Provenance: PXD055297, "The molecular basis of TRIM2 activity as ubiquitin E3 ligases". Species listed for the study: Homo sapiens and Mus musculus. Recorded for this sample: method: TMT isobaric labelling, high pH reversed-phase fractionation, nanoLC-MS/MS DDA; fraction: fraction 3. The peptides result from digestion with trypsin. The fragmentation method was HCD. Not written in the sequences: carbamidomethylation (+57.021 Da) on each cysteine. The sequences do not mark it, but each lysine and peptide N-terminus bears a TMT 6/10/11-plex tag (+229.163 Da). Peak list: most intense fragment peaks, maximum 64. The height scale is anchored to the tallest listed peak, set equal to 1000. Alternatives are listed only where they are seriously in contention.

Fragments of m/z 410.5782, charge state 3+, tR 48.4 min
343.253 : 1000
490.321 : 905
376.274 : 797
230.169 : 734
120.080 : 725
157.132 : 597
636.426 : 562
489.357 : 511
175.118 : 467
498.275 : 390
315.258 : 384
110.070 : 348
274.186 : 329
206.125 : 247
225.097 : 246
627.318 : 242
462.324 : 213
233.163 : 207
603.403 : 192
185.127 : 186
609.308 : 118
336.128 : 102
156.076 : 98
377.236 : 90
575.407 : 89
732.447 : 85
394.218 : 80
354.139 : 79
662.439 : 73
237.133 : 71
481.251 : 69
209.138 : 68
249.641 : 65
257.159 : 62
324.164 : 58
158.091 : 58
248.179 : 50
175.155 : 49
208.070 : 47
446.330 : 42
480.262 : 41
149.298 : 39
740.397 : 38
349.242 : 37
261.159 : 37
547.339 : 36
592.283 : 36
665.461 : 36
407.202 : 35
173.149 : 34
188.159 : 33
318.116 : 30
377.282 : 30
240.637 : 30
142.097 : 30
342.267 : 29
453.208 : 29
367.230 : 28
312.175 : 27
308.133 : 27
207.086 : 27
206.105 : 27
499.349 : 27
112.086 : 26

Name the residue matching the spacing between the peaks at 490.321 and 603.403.
Gap 113.082: leucine or isoleucine (L/I), residue mass 113.084.

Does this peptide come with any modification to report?
No reportable modification.

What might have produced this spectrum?
IFLESHVR
How sure: confident

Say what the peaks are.
110.070	imm H
112.086	imm R-NH3
120.080	imm F
158.091	y1-NH3
175.118	y1
206.125	y3++
207.086	SH-H2O internal
209.138	HV-CO internal
225.097	SH internal
230.169	intact tag
233.163	FL-CO internal
237.133	HV internal
240.637	y4-H2O++
249.641	y4++
257.159	y2-NH3
261.159	FL internal
274.186	y2
315.258	a1
324.164	SHV internal
336.128	ESH-H2O internal
343.253	b1
354.139	ESH internal
394.218	y3-NH3
453.208	ESHV internal
462.324	a2
480.262	y4-H2O
481.251	y4-NH3
490.321	b2
498.275	y4
575.407	a3
603.403	b3
609.308	y5-H2O
627.318	y5
732.447	b4
740.397	y6

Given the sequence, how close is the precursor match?
The m/z calculates to 410.5783, so the error is -0.3 ppm.

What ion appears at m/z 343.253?
m/z 343.253 is b1: the first residue (I), charge 1+.

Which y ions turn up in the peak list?
y1, y2, y3, y4, y5 and y6.